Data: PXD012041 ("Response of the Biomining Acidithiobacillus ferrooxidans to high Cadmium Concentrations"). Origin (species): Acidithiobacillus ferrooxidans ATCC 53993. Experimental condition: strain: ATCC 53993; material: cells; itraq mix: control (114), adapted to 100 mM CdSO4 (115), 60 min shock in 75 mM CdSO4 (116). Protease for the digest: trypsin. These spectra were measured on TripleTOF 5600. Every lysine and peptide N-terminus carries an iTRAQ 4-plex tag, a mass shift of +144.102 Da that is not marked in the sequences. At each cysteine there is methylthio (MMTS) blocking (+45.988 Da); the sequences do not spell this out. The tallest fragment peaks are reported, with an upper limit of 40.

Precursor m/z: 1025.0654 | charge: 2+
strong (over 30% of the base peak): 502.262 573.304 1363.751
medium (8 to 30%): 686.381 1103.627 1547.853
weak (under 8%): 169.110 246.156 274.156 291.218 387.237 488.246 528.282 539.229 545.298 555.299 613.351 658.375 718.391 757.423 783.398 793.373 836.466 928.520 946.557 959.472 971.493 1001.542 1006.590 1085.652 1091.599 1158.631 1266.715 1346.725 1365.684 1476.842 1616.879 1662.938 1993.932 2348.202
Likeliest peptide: ELDAIPYPAVGSLSIGFR - 0.90
PTMs: only the fixed ones
Chemical formula: C92[13C]3H149N22[15N]O27
Matched intensity: 73%
Backbone bonds with an ion: 7 of 17
Source protein: Protoporphyrinogen oxidase (hemG, A0A2W1KTA8)
Residues: 282-299
Species: Acidithiobacillus ferrooxidans
Residues the ladder does not order: P6-Y7, P8-V10, G11-R18
Matched peaks: 246.156 = a1, 274.156 = b1, 387.237 = b2, 502.262 = b3, 528.282 = int. PYPAV, 555.299 = b4-H2O, 573.304 = b4, 686.381 = b5, 836.466 = y8, 1103.627 = y11, 1346.725 = y13-NH3, 1363.751 = y13, 1476.842 = y14, 1547.853 = y15